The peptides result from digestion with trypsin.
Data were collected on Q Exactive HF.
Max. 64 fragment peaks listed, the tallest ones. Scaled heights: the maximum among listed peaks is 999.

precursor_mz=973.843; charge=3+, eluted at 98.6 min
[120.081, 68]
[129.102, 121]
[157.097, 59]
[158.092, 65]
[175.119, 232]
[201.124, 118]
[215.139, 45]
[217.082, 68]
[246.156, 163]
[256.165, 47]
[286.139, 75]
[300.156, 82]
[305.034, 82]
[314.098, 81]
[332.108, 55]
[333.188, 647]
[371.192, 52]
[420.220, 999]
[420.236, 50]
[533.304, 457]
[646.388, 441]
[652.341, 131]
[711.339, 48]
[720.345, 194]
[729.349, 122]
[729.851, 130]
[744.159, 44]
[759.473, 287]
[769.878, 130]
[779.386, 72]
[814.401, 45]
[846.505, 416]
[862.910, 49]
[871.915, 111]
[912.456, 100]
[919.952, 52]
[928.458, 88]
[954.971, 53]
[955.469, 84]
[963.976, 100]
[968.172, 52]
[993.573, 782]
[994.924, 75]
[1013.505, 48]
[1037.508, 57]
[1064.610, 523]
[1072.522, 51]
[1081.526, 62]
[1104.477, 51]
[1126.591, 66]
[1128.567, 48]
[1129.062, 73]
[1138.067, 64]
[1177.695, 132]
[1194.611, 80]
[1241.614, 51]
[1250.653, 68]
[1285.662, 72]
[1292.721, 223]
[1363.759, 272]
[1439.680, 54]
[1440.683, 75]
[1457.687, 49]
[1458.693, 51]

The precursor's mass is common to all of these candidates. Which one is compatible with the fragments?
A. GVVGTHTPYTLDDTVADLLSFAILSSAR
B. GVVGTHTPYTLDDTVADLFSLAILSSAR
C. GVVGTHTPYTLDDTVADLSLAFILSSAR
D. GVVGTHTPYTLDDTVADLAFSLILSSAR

D
Matched fragment ions of the b and y series: 23 for A, 23 for B, 23 for C and 28 for D.

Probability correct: 0.99
Fragment annotation: 120.081 immonium F, 129.102 a2, 157.097 b2, 158.092 y1-NH3, 175.119 y1, 201.124 internal-TV, 215.139 internal-TL, 217.082 internal-DT, 246.156 y2, 256.165 b3, 286.139 internal-VAD, 300.156 internal-ADL, 314.098 internal-DDT-H2O, 332.108 internal-DDT, 333.188 y3, 371.192 internal-ADLA, 420.220 y4, 533.304 y5, 646.388 y6, 652.341 b7, 720.345 b14-H2O++, 729.349 b14++, 729.851 b14++ isotope, 759.473 y7, 769.878 b15-H2O++, 814.401 b16++, 846.505 y8, 862.910 b17-H2O++, 871.915 b17++, 912.456 b9, 928.458 b18++, 954.971 b19-H2O++, 955.469 b19-H2O++ isotope, 963.976 b19++, 968.172 precursor-NH3+++, 993.573 y9, 1013.505 b10, 1037.508 b20++, 1064.610 y10, 1126.591 b11, 1128.567 b22-H2O++, 1129.062 b22-H2O++ isotope, 1177.695 y11, 1241.614 b12, 1250.653 b24++, 1292.721 y12, 1363.759 y13, 1439.680 b14-H2O, 1440.683 b14-H2O isotope, 1457.687 b14, 1458.693 b14 isotope